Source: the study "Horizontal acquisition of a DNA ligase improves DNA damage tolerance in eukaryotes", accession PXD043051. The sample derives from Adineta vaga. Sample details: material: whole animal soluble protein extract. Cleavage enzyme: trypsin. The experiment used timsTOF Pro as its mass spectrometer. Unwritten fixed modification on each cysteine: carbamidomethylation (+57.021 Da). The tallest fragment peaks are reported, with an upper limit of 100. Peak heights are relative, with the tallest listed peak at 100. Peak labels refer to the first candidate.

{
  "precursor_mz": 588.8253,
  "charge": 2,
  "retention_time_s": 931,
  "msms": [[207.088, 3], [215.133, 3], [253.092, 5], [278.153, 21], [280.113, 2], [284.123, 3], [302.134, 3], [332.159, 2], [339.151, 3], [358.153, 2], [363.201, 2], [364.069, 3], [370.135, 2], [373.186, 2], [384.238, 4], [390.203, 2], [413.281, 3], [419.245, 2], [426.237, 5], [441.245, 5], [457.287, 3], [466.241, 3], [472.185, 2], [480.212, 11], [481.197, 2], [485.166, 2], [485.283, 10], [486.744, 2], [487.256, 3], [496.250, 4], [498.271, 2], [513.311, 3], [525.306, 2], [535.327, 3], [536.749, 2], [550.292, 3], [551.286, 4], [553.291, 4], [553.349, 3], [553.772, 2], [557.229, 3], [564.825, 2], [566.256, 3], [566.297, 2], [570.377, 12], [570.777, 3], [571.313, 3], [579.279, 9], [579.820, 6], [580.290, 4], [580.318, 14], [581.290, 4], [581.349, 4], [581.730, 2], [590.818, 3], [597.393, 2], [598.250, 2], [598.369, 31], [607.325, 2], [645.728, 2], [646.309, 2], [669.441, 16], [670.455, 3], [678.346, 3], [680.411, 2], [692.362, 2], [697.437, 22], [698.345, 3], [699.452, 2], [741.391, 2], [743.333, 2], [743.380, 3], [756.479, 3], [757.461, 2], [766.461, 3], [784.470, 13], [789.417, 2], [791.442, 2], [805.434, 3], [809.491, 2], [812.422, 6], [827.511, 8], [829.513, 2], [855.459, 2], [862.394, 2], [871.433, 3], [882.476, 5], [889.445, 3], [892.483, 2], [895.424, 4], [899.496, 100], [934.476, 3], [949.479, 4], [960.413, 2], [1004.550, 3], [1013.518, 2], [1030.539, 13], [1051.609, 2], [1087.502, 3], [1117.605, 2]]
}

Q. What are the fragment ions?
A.
278.153 → y2 +MK
480.212 → y4 +SD
579.279 → y5 +V
692.362 → y6 +I
791.442 → y7 +V
892.483 → y8 +T
485.283 → b4
598.369 → b5 +I
697.437 → b6 +V
784.470 → b7 +S
899.496 → b8 +D
1030.539 → b9 +M
581.349 → b5-NH3
680.411 → b6-NH3
766.461 → b7-H2O
882.476 → b8-NH3
441.245 → b8-H2O²⁺
1013.518 → b9-NH3
457.287 → a4
570.377 → a5
669.441 → a6
756.479 → a7
579.820 → parent-H2O²⁺
580.318 → parent-NH3²⁺
284.123 → VSD-H2O internal
302.134 → VSD internal

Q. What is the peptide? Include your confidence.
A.
  RQTVIVSDMK (prob. 0.99)